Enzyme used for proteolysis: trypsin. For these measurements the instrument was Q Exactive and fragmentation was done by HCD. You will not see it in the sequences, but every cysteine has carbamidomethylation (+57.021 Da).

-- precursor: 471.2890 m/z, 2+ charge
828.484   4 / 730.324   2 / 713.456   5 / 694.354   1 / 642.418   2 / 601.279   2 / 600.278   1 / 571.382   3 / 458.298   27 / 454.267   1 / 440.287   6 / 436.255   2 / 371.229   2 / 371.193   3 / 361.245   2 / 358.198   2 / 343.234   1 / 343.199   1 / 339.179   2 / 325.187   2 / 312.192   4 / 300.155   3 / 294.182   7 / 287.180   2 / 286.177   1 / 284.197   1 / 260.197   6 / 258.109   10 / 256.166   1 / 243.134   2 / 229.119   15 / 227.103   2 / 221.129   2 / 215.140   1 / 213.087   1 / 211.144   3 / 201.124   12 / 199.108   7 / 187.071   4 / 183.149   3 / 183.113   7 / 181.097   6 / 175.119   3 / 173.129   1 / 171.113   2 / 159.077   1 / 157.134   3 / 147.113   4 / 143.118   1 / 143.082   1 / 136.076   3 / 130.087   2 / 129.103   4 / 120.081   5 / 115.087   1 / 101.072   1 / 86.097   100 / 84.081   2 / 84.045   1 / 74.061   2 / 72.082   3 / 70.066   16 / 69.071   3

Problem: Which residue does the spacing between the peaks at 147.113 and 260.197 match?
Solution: The interval measures 113.084 and matches leucine or isoleucine (L/I), residue mass 113.084.

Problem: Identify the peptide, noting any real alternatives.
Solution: IDAALPTIK (very strong, 99%)

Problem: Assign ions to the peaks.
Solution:
immonium P 70.066
immonium T 74.061
immonium K-17 84.081
immonium L/I 86.097
internal AA-28 115.087
y1-18 129.103
y1-17 130.087
internal AA 143.082
y1 147.113
internal DA-28 159.077
internal PT-28 171.113
internal PT-18 181.097
internal LP-28 183.149
internal DA 187.071
internal PT 199.108
a2 201.124
internal LP 211.144
internal TI 215.140
b2 229.119
internal AAL 256.166
internal DAA 258.109
y2 260.197
internal LPT-18 294.182
b3 300.155
internal LPT 312.192
a4 343.199
y3-18 343.234
y3 361.245
b4 371.193
y4-18 440.287
y4 458.298
y5 571.382
y6 642.418
y7 713.456
y8 828.484

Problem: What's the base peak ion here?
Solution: m/z 86.097, ion immonium L/I, the immonium ion of leucine or isoleucine.

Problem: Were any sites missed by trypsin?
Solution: No, none.